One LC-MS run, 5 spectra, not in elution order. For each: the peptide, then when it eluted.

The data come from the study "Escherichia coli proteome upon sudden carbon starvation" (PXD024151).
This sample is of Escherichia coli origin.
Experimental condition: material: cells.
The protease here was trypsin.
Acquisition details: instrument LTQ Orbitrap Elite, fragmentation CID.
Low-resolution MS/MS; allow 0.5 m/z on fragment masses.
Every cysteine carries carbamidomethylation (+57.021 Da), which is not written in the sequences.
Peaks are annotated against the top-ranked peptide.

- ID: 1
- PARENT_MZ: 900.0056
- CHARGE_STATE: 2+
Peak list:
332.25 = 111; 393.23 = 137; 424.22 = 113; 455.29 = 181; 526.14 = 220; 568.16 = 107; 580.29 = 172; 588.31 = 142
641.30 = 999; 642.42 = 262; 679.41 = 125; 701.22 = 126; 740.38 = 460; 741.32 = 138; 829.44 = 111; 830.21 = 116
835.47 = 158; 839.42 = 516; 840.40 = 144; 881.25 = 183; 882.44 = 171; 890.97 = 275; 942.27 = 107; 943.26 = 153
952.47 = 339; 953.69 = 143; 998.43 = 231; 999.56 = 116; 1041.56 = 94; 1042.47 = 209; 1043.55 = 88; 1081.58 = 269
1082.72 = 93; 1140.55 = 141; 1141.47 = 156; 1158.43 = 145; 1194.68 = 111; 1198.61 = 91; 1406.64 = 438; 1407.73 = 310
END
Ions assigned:
- 332.25: y3 +NAK
- 641.30: y6 +PLV
- 740.38: y7 +V
- 839.42: y8 +V
- 952.47: y9 +I
- 1081.58: y10 +E
- 1194.68: y11 +L
- 1406.64: y13 +PD
- 1158.43: b10
- 526.14: y5-H2O
- 701.22: b6-NH3
- 830.21: b7-NH3
- 942.27: b8-H2O
- 943.26: b8-NH3
- 1042.47: b9-NH3
- 1140.55: b10-H2O
- 1141.47: b10-NH3
- 890.97: prec-H2O 2+
- 642.42: y6 iso1
- 741.32: y7 iso1
- 840.40: y8 iso1
- 1043.55: b9-NH3 iso1
- 1082.72: y10 iso1
- 1407.73: y13 iso1
Ranking:
1. QTYPDLEIVVPLVNAK (confidence 99%)
tR = 137.1 min

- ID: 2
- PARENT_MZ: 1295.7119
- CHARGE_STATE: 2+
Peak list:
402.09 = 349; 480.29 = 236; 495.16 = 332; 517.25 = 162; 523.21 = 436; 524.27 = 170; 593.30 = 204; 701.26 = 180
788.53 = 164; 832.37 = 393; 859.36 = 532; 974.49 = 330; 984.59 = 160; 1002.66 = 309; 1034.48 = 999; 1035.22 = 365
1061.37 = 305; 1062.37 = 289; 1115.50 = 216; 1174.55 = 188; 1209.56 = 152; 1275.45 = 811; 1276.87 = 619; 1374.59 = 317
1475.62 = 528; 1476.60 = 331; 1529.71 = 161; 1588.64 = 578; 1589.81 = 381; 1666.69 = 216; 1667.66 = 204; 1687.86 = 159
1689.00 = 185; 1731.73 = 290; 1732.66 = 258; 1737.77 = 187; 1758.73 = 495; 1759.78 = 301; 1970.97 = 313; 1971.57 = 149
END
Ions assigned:
- 402.09: y4
- 517.25: y5 +D
- 701.26: y7 +LA
- 859.36: y9 +AS
- 1061.37: y11 +SD
- 1174.55: y12 +L
- 1275.45: y13 +T
- 1374.59: y14 +V
- 1475.62: y15 +T
- 1588.64: y16 +L
- 1687.86: y17 +V
- 1758.73: y18 +A
- 1970.97: y20 +PD
- 1034.48: y21 2+ +P
- 523.21: b5
- 832.37: b8 +PPD
- 1115.50: b11 +AVL
- 1529.71: b15
- 1731.73: b17 +SD
- 495.16: a5
- 974.49: y10 or a10
- 524.27: b5 iso1
- 1476.60: y15 iso1
- 1589.81: y16 iso1
- 1689.00: y17 iso1
- 1732.66: b17 iso1
- 1759.78: y18 iso1
Ranking:
1. (-17.03)-QKVALPPDAVLTVTLSDASLADAPSK (confidence 99%)
tR = 141.4 min

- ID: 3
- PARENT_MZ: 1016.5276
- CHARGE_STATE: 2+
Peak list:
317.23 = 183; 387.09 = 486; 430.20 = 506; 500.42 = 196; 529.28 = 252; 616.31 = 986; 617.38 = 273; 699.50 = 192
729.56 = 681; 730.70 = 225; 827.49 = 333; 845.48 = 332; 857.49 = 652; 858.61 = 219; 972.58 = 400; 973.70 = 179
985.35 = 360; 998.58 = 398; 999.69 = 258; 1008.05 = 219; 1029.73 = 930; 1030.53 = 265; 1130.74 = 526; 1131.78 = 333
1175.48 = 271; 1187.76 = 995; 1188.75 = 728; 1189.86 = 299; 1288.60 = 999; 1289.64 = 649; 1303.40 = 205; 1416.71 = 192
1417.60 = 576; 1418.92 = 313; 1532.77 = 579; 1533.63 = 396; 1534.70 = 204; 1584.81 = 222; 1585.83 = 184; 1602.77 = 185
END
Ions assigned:
- 317.23: y3 +AAR
- 430.20: y4 +L
- 529.28: y5 +V
- 616.31: y6 +S
- 729.56: y7 +L
- 857.49: y9 +GA
- 972.58: y10 +D
- 1029.73: y11 +G
- 1130.74: y12 +T
- 1187.76: y13 +G
- 1288.60: y14 +T
- 1417.60: y15 +E
- 1532.77: y16 +D
- 387.09: b3 +ICL
- 500.42: b4 +I
- 845.48: b7 +DET
- 1175.48: b11
- 1303.40: b13 +GA
- 1416.71: b14 +L
- 1602.77: b16 +SV
- 827.49: b7-H2O
- 985.35: b9-H2O
- 1584.81: b16-H2O
- 617.38: y6 iso1
- 730.70: y7 iso1
- 858.61: y9 iso1
- 973.70: y10 iso1
- 1131.78: y12 iso1
- 1188.75: y13 iso1
- 1289.64: y14 iso1
- 1533.63: y16 iso1
- 1585.83: b16-H2O iso1
Ranking:
1. ICLIDETGTGDGALSVLAAR (confidence 99%)
tR = 132.2 min

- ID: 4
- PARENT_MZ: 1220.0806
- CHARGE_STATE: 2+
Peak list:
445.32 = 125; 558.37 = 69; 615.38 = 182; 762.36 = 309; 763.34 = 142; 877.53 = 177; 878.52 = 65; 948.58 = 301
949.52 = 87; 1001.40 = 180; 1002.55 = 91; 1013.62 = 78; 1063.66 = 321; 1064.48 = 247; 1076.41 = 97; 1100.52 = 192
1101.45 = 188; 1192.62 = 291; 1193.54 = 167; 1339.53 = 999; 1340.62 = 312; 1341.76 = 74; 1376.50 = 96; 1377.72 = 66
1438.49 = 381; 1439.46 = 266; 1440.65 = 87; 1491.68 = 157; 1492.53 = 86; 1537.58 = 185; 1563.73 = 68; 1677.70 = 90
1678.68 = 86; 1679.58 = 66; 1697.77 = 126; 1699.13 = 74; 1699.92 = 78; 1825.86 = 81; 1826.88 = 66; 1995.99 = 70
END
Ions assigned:
- 445.32: y4
- 558.37: y5 +I
- 615.38: y6 +G
- 762.36: y7 +F
- 877.53: y8 +D
- 948.58: y9 +A
- 1063.66: y10 +D
- 1192.62: y11 +E
- 1339.53: y12 +F
- 1438.49: y13 +V
- 1537.58: y14 +V
- 1697.77: y15 +C
- 1825.86: y16 +Q
- 1076.41: y19 2+ +QPT
- 1001.40: b9
- 1100.52: b10 +V
- 1376.50: b12 +FE
- 1491.68: b13 +D
- 1677.70: b15 +AD
- 763.34: y7 iso1
- 878.52: y8 iso1
- 949.52: y9 iso1
- 1002.55: b9 iso1
- 1064.48: y10 iso1
- 1193.54: y11 iso1
- 1340.62: y12 iso1
- 1439.46: y13 iso1
- 1492.53: b13 iso1
- 1678.68: b15 iso1
- 1826.88: y16 iso1
Ranking:
1. MGVQPTQCVVFEDADFGIQAAR (confidence 99%)
tR = 131.6 min

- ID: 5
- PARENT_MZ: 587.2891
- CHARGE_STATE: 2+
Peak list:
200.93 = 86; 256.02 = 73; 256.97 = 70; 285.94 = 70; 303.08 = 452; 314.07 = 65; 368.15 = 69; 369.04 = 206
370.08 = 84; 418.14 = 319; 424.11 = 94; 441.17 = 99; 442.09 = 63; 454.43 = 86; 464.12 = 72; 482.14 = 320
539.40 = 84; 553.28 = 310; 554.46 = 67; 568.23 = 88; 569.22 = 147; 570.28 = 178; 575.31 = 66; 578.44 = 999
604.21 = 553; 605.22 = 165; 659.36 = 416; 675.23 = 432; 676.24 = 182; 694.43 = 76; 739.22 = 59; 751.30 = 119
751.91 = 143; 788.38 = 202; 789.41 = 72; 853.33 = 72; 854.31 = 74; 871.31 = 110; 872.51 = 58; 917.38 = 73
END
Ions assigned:
- 303.08: y2 +QR
- 418.14: y3 +D
- 604.21: y4 +W
- 675.23: y5 +A
- 788.38: y6 +L
- 917.38: y7 +E
- 570.28: b6
- 871.31: b8 +WD
- 368.15: b4-H2O
- 369.04: b4-NH3
- 482.14: b5-NH3
- 739.22: b7-NH3
- 853.33: b8-H2O
- 854.31: b8-NH3
- 578.44: prec-H2O 2+
- 605.22: y4 iso1
- 676.24: y5 iso1
- 789.41: y6 iso1
- 872.51: b8 iso1
Ranking:
1. QGAELAWDQR (confidence 99%)
tR = 66.0 min